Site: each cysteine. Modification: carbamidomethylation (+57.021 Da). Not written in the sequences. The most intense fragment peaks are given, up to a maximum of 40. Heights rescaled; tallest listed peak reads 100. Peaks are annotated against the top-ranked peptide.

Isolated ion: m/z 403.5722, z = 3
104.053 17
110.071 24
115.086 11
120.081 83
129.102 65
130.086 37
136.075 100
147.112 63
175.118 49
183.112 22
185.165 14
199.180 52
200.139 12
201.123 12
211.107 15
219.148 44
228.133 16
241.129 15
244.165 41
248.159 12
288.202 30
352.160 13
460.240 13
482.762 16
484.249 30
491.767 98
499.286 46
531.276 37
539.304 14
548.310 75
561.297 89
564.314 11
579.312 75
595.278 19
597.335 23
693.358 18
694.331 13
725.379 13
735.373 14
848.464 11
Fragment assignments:
| m/z | ion |
|---|---|
| 147.11 | y(1) +K |
| 248.16 | y(2) +T |
| 499.29 | y(5) +PPG |
| 725.38 | y(7) +PE |
| 491.77 | y(9)^2 +TR |
| 548.31 | y(10)^2 +L |
| 129.10 | y(1)-18 |
| 130.09 | y(1)-17 |
| 482.76 | y(9)-18^2 |
| 539.30 | y(10)-18^2 |
| 199.18 | a(2) |
| 484.25 | internal TRPE |
Proposed peptide: LLTRPEPPGTK (very strong, 99%)
Modified residues: none | Elemental formula: C54H93N15O16 | Error: +1.9 ppm | Cleavages seen: 6 of 10

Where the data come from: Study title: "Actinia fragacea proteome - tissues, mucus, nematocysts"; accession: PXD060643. Species sampled: Actinia fragacea. Peptides were produced with trypsin as the protease. The spectra were recorded on Q Exactive HF.